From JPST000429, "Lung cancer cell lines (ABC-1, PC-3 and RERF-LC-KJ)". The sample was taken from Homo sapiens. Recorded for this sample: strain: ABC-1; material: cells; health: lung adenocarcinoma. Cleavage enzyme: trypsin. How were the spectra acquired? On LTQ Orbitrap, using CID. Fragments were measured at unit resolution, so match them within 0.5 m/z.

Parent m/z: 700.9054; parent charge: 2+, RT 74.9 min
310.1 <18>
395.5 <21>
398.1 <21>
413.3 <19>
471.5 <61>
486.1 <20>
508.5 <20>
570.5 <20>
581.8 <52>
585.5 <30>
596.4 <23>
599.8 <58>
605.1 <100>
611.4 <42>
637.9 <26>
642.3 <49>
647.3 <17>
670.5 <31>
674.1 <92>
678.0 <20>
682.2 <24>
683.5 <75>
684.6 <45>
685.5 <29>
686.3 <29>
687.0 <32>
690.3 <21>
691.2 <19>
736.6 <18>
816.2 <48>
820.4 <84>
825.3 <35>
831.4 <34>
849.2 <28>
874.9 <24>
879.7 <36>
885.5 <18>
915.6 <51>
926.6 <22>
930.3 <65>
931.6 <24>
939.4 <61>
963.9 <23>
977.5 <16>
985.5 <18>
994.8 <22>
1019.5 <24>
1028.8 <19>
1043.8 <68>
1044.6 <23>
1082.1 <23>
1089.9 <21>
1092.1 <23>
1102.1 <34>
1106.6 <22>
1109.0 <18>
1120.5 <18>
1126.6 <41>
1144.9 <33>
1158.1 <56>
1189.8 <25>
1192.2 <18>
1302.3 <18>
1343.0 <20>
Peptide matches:
  M(+15.99)KPLVVFVLGGPGA: very strong
Mods: oxidation on M1
Elemental formula: C66H109N15O16S
Precursor error: +4.6 ppm
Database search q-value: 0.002
Source protein: UMP-CMP kinase (CMPK1, P30085)
Protein positions: 1-14
Species: Homo sapiens
Peptide ends: one end was not made by the enzyme
Residues the ladder does not order: M1-P3, V6-F7, G10-A14
Assigned peaks: 471.5 y6, 486.1 b4, 570.5 y7, 585.5 b5, 831.4 b7, 915.6 y10, 1028.8 y11, 1043.8 b9, 1044.6 b9 M+1